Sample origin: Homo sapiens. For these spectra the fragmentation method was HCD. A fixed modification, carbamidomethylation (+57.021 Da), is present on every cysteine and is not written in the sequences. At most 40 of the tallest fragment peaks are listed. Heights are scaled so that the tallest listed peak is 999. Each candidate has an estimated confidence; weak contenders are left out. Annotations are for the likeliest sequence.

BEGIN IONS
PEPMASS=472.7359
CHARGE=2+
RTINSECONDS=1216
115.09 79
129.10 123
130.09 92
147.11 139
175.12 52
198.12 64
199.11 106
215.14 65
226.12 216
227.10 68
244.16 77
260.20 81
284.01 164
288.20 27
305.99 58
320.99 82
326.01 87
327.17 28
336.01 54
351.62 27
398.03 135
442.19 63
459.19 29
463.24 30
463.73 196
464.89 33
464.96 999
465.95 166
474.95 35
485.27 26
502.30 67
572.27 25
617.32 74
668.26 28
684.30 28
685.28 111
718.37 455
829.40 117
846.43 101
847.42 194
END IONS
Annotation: y1 +K 147.11, y2 +I 260.20, y4 +QN 502.30, y5 +D 617.32, y6 +T 718.37, y7 +Q(deam) 847.42, b2 +PQ(deam) 227.10, b6 685.28, y1-H2O 129.10, y1-NH3 130.09, y4-NH3 485.27, y7-H2O 829.40, b6-NH3 668.26, a2 199.11, parent-H2O++ 463.73, internal TDQN 459.19
Best hit: PQ(deam)TDQNIK
Match probability: 85%
Close rivals: PQTDQNIK picked at isotope +1 (confidence 15%)
Mods: deamidation on Q2; Elemental formula: C39H65N11O16; Precursor mass error: -4.0 ppm; Protein: Ubiquitin carboxyl-terminal hydrolase 7 (USP7, Q93009); Precursor neutral mass: 943.457 Da; Order not fixed by the main ion series: Q5-N6